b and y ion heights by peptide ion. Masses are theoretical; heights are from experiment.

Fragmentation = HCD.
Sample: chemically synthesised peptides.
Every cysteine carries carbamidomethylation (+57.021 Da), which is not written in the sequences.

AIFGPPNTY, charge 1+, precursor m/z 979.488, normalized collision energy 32
185.128 2 b2
332.197 2 b3
389.218 4 b4
486.271 3 b5
494.225 13 y4
591.277 100 y5
648.299 9 y6
795.367 4 y7

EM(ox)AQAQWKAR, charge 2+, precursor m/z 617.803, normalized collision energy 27
175.119 25 y1
246.156 41 y2
277.085 33 b2
348.122 12 b3
374.251 31 y3
380.217 6 y6++
444.246 12 y7++
476.181 8 b4
479.764 49 y8++
547.218 8 b5
553.282 33 y9++
560.330 49 y4
675.277 8 b6
688.389 47 y5
759.426 90 y6
861.356 6 b7
887.485 47 y7
958.522 100 y8
1060.488 8 b9

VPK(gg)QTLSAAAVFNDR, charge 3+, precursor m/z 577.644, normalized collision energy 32
175.119 17 y1
197.128 3 b2
276.132 1 y4++
290.146 3 y2
325.666 4 y5++
334.690 1 b5++
391.232 1 b6++
404.189 18 y3
434.748 4 b7++
439.266 4 b3
470.267 8 b8++
505.785 5 b9++
541.304 3 b10++
551.257 100 y4
567.325 4 b4
650.326 67 y5
664.372 2 b12++
668.373 11 b5
721.363 70 y6
781.457 8 b6
792.400 38 y7
816.429 2 y14++
863.437 15 y8
868.489 7 b7
939.526 9 b8
950.469 27 y9
1010.563 6 b9
1081.600 8 b10

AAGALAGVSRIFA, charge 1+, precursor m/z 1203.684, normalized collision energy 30
271.140 10 b4
384.224 24 b5
455.261 19 b6
512.283 41 b7
593.341 21 y5
611.351 52 b8
698.383 13 b9
749.430 10 y7
820.468 9 y8
854.484 74 b10
967.568 24 b11
1114.637 33 b12
1132.647 100 y12

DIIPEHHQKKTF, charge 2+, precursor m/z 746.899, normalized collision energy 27
229.118 34 b2
267.134 4 y2
342.202 10 b3
395.229 10 y3
463.254 3 y7++
523.324 4 y4
549.788 3 b9++
568.298 3 b5
576.301 100 y9++
613.836 28 b10++
632.844 22 y10++
664.359 23 b11++
689.385 8 y11++
705.357 4 b6
788.441 7 y6
925.500 4 y7
970.474 5 b8
1098.569 6 b9
1151.596 39 y9

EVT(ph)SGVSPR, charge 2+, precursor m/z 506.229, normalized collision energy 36
175.119 13 y1
229.118 7 b2
272.172 25 y2
301.666 1 y6++
359.204 68 y3
458.272 40 y4
515.294 100 y5
602.326 59 y6
783.340 1 y7

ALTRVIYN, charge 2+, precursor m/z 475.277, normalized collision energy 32
133.061 100 y1
185.128 13 b2
271.176 4 b5++
296.124 35 y2
442.277 26 b4
541.346 47 b5
654.430 100 b6
664.378 7 y5
765.425 81 y6
817.493 54 b7
878.509 6 y7

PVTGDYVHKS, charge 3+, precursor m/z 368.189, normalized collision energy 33
106.050 8 y1
186.106 13 y3++
197.128 60 b2
234.145 66 y2
235.640 7 y4++
298.176 16 b3
317.171 15 y5++
355.198 12 b4
371.204 100 y3
374.685 5 y6++
403.196 9 y7++
453.719 9 y8++
470.225 31 b5
633.336 8 y5
748.362 6 y6
805.384 16 y7
906.432 9 y8